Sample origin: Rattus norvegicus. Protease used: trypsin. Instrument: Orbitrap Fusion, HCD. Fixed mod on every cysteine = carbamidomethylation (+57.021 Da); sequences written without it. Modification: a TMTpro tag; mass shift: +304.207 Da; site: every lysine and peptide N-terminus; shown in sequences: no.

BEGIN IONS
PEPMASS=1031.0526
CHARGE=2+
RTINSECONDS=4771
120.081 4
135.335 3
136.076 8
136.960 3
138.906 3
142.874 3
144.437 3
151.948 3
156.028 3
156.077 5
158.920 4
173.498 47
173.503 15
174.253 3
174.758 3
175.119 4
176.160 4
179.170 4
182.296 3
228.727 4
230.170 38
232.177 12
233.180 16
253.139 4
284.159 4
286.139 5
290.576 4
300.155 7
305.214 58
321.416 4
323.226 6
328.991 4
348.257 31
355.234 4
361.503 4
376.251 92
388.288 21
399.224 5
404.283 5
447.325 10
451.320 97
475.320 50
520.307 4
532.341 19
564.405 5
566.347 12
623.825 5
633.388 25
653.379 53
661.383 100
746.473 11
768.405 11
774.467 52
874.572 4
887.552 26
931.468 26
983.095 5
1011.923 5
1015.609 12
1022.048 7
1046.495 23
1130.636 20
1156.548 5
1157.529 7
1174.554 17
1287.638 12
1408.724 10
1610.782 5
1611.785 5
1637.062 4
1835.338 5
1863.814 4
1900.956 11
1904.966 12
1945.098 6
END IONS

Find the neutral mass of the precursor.
Result 2060.091 Da; calc: (m/z − 1.00728) × 2.

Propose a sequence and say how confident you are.
AVGEIIQDYDSDK (99%)

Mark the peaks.
661.383 b(4), 451.320 y(1), 376.251 b(1), 305.214 tag ion, 653.379 y(3), 774.467 b(5), 475.320 b(2), 348.257 a(1), 887.552 b(6), 931.468 y(5), 633.388 a(4), 1046.495 y(6), 1130.636 b(8), 532.341 b(3), 1174.554 y(7), 566.347 y(2), 1287.638 y(8), 1015.609 b(7), 768.405 y(4), 746.473 a(5), 1408.724 b(10), 447.325 a(2), 136.076 immonium Y, 1022.048 precursor-H2O^2, 1157.529 y(7)-NH3, 300.155 int(GEI), 1611.785 b(12) 13C, 1156.548 y(7)-H2O, 399.224 int(VGEI), 286.139 int(VGE), 1610.782 b(12), 355.234 int(IIQ)

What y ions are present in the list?
y1, y2, y3, y4, y5, y6, y7 and y8.

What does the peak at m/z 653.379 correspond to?
m/z 653.379 is y(3): the last 3 residues (SDK), charge 1+.

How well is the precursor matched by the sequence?
The calculated m/z is 1031.0534, so the error is -0.8 ppm.

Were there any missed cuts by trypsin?
None were missed.